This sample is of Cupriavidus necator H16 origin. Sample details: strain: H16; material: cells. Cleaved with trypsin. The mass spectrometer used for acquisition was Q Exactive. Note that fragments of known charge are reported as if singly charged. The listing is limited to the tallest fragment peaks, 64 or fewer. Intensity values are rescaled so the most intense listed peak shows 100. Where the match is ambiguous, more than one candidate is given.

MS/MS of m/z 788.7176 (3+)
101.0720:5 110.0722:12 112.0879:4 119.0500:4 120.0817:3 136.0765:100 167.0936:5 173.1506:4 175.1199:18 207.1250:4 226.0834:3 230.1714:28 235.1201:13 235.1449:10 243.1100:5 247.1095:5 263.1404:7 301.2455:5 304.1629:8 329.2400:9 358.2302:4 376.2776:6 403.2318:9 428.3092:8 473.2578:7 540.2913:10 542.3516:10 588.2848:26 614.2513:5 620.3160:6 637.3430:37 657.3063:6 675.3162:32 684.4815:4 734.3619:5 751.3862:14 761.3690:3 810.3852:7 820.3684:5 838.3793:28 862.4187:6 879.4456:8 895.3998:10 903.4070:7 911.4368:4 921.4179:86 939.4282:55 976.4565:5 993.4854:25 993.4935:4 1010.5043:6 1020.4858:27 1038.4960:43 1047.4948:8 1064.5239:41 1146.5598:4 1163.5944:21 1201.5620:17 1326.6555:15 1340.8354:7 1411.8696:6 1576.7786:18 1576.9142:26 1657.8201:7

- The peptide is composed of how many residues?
  The peptide has 18 residues.

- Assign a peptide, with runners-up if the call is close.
  (+229.16)-QDDSYTVYVANQNPHVER
ID confidence: high

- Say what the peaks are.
  101.0720 = Imm-Q, 110.0722 = Imm-H, 112.0879 = Imm-R-NH3, 136.0765 = Imm-Y, 175.1199 = y1, 207.1250 = int PH-CO, 230.1714 = intact tag, 235.1201 = int PH, 235.1449 = int VY-CO, 243.1100 = int NQ, 263.1404 = int VY, 304.1629 = y2, 358.2302 = b1, 403.2318 = y3, 473.2578 = b2, 540.2913 = y4, 588.2848 = b3, 620.3160 = y5-NH3, 637.3430 = y5, 657.3063 = b4-H2O, 675.3162 = b4, 734.3619 = y6-NH3, 751.3862 = y6, 810.3852 = a5, 820.3684 = b5-H2O, 838.3793 = b5, 862.4187 = y7-NH3, 879.4456 = y7, 911.4368 = a6, 921.4179 = b6-H2O, 939.4282 = b6, 976.4565 = y8-NH3, 993.4854 = y8, 1010.5043 = a7, 1020.4858 = b7-H2O, 1038.4960 = b7, 1047.4948 = y9-NH3, 1064.5239 = y9, 1146.5598 = y10-NH3, 1163.5944 = y10, 1201.5620 = b8, 1326.6555 = y11